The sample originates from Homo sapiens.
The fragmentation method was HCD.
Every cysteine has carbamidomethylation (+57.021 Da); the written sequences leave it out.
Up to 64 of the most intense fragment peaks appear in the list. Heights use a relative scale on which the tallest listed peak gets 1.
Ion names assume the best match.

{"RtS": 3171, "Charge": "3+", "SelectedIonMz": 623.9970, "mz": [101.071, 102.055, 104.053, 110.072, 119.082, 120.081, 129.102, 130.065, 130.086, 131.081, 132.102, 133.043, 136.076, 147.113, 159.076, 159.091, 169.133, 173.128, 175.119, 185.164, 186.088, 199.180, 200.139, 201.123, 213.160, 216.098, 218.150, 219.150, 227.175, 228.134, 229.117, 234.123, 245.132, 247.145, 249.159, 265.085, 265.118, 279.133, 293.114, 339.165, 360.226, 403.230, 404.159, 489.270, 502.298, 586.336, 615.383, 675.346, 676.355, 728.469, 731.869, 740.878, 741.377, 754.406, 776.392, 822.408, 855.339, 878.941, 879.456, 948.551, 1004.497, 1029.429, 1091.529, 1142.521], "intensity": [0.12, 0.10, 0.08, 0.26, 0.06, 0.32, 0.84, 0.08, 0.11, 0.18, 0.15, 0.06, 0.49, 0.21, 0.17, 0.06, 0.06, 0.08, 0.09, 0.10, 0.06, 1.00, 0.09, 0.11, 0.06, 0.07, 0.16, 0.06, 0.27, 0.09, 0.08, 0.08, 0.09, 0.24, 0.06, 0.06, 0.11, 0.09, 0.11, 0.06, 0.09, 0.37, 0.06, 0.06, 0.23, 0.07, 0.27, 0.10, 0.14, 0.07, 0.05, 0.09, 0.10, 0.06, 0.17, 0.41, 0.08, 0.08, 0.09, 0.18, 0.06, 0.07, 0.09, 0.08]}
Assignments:
147.113  y1
218.150  y2
403.230  y4
502.298  y5
615.383  y6
728.469  y7
948.551  y9
676.355  y12++
740.878  y13++
822.408  y14++
227.175  b2
1142.521  b9
129.102  y1-H2O
130.086  y1-NH3
200.139  y2-H2O
201.123  y2-NH3
731.869  y13-H2O++
199.180  a2
185.164  internal-LV-CO
186.088  internal-GQ
213.160  internal-LV
265.118  internal-YE-CO
293.114  internal-YE
404.159  internal-CDK
101.071  imm Q
102.055  imm E
133.043  imm C(cam)
136.076  imm Y
741.377  y13++ 13C
Proposed peptide: IIYECDKGYILVGQAK
ID confidence: firm
Formula: C85H136N20O25S | Theoretical neutral mass: 1868.9706 Da | Error: -0.8 ppm | Explained intensity: 63% | Backbone bonds with an ion: 10 of 15 | Protein: C4b-binding protein alpha chain (C4BPA, P04003) | Species: Homo sapiens | Observed mass: 1868.969 Da | Stretches of unproven order: C5-K7, G8-Y9, G13-Q14